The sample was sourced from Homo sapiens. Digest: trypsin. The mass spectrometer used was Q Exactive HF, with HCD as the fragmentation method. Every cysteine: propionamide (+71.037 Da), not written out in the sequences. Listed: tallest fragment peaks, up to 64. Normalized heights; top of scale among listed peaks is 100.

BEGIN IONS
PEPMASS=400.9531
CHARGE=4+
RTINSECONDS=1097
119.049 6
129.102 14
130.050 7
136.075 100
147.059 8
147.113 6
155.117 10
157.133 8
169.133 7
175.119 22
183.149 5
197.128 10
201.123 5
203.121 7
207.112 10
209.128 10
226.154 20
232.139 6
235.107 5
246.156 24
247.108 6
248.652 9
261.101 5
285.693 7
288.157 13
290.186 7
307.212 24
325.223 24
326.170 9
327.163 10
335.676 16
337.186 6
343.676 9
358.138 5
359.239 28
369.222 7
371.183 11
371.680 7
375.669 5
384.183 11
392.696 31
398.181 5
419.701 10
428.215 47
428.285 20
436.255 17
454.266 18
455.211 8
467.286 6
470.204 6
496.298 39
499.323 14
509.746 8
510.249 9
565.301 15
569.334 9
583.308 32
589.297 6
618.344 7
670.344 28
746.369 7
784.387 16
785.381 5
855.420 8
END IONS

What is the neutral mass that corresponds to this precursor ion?
M = (m/z − 1.00728) × 4 = 1599.783 Da.

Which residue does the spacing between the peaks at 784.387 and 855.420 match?
With a residue mass of 71.037, alanine (A) matches the gap of 71.033.

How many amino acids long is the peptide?
It has 13 residues.

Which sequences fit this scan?
KPVEEYANCHLAR
Confidence: confident, 99%
Not ruled out: none

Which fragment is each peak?
136.075: imm(Y), 169.133: int. PV-CO, 175.119: y1, 197.128: int. PV, 207.112: int. YA-CO, 209.128: b2-NH3, 226.154: b2, 235.107: int. YA, 246.156: y2, 248.652: y4 2+, 307.212: b3-H2O, 325.223: b3, 326.170: int. PVE, 327.163: y5-NH3 2+, 335.676: y5 2+, 359.239: y3, 384.183: y6-NH3 2+, 392.696: y6 2+, 419.701: y7-NH3 2+, 428.215: y7 2+, 436.255: b4-H2O, 454.266: b4, 455.211: int. PVEE, 496.298: y4, 509.746: y8 2+, 510.249: y8 2+ isotope, 565.301: b5-H2O, 583.308: b5, 670.344: y5, 746.369: b6, 784.387: y6, 855.420: y7